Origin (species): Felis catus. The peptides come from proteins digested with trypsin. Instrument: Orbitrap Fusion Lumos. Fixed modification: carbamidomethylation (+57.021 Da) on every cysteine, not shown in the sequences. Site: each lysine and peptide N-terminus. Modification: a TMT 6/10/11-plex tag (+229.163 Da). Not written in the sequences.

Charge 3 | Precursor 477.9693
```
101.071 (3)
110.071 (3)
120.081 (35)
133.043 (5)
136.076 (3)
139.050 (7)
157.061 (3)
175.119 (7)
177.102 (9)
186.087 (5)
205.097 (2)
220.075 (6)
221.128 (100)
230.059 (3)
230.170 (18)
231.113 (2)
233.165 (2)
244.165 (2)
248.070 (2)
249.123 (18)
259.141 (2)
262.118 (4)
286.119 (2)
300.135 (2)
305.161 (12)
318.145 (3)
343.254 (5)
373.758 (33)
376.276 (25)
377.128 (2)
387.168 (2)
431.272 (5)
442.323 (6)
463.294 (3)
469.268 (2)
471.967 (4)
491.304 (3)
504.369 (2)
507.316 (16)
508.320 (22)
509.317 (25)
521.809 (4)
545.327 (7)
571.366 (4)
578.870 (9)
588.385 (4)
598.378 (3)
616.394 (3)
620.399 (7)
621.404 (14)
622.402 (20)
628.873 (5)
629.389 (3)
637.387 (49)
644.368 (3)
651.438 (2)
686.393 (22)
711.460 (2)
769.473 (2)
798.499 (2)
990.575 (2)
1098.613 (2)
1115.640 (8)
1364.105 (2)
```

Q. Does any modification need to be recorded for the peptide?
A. The answer is no.

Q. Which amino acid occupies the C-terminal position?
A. R, arginine.

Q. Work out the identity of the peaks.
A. 373.758 y4^2; 686.393 b4; 230.170 tag ion; 578.870 b6^2; 175.119 y1; 545.327 y7^2; 442.323 b2; 343.254 b1; 431.272 y5^2; 471.967 prec-18^3; 571.366 b3; 629.389 b7^2; 616.394 y3-17; 259.141 y2-17; 990.575 y6

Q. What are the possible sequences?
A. LVEDLKTR (confident)